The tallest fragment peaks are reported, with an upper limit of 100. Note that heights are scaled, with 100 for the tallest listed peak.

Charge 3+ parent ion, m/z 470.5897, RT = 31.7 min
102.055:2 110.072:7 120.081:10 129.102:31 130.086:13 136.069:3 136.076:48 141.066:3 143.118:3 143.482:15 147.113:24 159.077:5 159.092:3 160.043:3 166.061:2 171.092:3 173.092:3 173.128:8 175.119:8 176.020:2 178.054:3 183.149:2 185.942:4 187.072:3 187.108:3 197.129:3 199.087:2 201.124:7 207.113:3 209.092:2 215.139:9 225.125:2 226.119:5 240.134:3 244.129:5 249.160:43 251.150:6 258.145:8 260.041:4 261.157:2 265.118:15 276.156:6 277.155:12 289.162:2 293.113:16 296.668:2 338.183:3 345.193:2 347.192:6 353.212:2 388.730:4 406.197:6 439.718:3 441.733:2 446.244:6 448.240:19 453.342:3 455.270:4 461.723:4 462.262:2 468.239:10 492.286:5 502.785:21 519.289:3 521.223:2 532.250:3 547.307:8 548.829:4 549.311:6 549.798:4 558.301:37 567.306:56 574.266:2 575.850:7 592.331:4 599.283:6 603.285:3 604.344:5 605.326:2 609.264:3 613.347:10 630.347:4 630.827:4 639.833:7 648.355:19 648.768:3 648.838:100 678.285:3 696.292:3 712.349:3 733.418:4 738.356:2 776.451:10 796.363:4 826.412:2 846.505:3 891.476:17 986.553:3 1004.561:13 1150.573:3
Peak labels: 147.113 y1 +K, 276.156 y2 +E, 347.192 y3 +A, 448.240 y4 +T, 547.307 y5 +V, 648.355 y6 +T, 776.451 y7 +K, 388.730 y7^2, 891.476 y8 +D, 446.244 y8^2, 1004.561 y9 +L, 502.785 y9^2, 567.306 y10^2 +E, 648.838 y11^2 +Y, 277.155 b2 +IY, 406.197 b3 +E, 129.102 y1-H2O, 130.086 y1-NH3, 258.145 y2-H2O, 630.347 y6-H2O, 986.553 y9-H2O, 558.301 y10-H2O^2, 639.833 y11-H2O^2, 249.160 a2, 173.092 internal TA, 173.128 internal TV-CO, 201.124 internal TV, 244.129 internal DK, 265.118 internal YE-CO, 293.113 internal YE, 521.223 internal YELD, 102.055 imm. E, 136.076 imm. Y
Rank 1: IYELDKTVTAEK, 0.99
Elemental formula: C63H104N14O22
Precursor mass error: +1.6 ppm
Backbone bonds with an ion: 11 of 11
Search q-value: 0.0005
Stretches of unproven order: none

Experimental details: The proteins were cleaved with trypsin. Instrument of acquisition: Orbitrap Ascend.